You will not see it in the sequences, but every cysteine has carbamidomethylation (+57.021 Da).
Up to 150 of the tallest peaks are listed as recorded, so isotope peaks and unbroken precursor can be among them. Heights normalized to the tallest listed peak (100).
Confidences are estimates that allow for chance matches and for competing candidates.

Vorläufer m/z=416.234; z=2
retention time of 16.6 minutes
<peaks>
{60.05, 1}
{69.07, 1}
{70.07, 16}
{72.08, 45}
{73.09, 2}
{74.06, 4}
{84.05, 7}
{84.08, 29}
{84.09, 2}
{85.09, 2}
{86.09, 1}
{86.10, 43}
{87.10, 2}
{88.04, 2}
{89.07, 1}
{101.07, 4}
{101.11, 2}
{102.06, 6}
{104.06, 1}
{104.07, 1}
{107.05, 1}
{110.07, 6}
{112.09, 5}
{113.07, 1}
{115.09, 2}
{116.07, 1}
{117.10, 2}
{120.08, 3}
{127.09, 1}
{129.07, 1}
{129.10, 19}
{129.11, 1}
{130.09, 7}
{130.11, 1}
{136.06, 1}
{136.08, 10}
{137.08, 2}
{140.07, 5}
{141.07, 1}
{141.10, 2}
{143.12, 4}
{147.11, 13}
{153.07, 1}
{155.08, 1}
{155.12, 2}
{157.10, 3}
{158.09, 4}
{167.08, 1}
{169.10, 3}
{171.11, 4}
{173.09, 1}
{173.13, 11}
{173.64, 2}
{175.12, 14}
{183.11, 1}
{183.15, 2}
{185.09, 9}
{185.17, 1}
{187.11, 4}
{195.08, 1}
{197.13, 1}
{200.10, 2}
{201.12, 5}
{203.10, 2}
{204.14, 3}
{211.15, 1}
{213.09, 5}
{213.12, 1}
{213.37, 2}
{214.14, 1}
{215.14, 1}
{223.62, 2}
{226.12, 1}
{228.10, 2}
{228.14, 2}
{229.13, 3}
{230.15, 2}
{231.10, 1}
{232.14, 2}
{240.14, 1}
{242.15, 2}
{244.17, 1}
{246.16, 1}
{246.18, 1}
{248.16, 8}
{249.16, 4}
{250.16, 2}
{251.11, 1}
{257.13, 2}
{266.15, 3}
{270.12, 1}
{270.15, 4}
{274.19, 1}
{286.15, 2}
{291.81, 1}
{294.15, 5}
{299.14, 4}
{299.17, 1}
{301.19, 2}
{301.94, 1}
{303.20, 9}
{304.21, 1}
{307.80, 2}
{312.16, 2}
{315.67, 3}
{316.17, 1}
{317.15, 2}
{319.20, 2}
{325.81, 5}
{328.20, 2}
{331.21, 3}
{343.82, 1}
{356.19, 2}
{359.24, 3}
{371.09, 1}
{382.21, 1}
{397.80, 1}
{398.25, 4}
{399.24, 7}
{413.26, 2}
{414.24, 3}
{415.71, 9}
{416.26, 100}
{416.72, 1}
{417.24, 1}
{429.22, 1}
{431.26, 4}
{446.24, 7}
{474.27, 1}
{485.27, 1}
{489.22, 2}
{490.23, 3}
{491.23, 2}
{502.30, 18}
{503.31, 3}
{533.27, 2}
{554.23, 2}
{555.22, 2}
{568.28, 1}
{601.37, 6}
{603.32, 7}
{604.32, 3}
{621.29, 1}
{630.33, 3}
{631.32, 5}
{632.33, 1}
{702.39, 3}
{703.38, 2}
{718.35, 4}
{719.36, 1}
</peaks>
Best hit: ETVAQGVK
Estimated confidence: 98%
Molecular formula: C35H62N10O13
Calculated mass: 830.4498 Da
Matched intensity: 31%
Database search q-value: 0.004
Protein's organism: Homo sapiens
Residues the ladder does not order: E1-T2
Peak assignments:
147.11  y1
246.18  y2
303.20  y3
431.26  y4
502.30  y5
601.37  y6
301.19  y6(2+)
231.10  b2
129.10  y1-18
130.09  y1-17
413.26  y4-18
414.24  y4-17
485.27  y5-17
213.09  b2-18
312.16  b3-18
568.28  b6-18
102.06  a1
203.10  a2
257.13  internal-AQG
299.17  internal-VAQ
356.19  internal-VAQG
72.08  imm. V
74.06  imm. T
84.05  imm. E-18
84.08  imm. K-17
101.07  imm. Q
101.11  imm. K
73.09  imm. V+i
85.09  imm. K-17+i
130.11  y1-18+i
304.21  y3+i
503.31  y5+i
Probably co-isolated: KVEDLAR [z=2] - y1 175.12, y2 246.16, y3 359.24, y4 474.27, y5 603.32, y6 702.39

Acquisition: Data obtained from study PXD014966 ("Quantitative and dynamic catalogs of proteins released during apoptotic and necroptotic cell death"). Sample organism: Homo sapiens. The sample: time: 7 h; method: label-free. Proteins were digested with trypsin. Fragmented using HCD.